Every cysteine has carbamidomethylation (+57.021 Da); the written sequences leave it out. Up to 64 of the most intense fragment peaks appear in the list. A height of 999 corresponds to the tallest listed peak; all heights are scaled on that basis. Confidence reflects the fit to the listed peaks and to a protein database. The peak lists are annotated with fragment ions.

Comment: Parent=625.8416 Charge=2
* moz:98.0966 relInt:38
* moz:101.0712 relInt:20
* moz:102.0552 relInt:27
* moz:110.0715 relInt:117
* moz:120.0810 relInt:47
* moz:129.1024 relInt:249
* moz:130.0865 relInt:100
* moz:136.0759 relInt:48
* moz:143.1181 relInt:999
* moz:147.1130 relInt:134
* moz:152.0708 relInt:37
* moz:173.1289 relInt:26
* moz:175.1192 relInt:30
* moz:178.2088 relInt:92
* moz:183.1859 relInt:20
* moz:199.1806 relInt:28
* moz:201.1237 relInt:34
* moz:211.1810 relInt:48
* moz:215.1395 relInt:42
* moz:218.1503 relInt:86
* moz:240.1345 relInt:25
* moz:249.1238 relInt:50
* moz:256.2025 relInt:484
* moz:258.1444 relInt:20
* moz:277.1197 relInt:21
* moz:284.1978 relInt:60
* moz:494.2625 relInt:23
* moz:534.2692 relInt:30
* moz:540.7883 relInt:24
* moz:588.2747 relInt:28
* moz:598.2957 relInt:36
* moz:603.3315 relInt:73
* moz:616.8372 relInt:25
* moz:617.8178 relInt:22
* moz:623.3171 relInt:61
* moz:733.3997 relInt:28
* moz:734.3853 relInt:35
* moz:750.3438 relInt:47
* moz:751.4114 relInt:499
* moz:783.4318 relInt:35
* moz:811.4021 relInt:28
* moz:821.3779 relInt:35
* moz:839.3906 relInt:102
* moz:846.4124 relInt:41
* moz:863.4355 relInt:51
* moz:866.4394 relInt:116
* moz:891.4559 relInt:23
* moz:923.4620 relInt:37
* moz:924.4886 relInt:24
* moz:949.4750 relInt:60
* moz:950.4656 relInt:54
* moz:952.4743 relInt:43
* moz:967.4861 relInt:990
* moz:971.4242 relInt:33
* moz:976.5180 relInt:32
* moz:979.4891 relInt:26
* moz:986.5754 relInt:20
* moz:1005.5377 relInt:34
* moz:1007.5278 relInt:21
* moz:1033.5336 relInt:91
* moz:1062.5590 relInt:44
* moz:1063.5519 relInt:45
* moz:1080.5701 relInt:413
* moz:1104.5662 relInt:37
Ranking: no peptide assigned
Neutral mass: 1249.669 Da

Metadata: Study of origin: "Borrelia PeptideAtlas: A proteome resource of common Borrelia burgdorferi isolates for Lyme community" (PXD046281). In terms of species, the sample is from Borreliella burgdorferi. Sample details: run type: fraction series; strain: B31-5A4; extract: total proteome, high pH reversed-phase fractionation; fraction: fraction 14.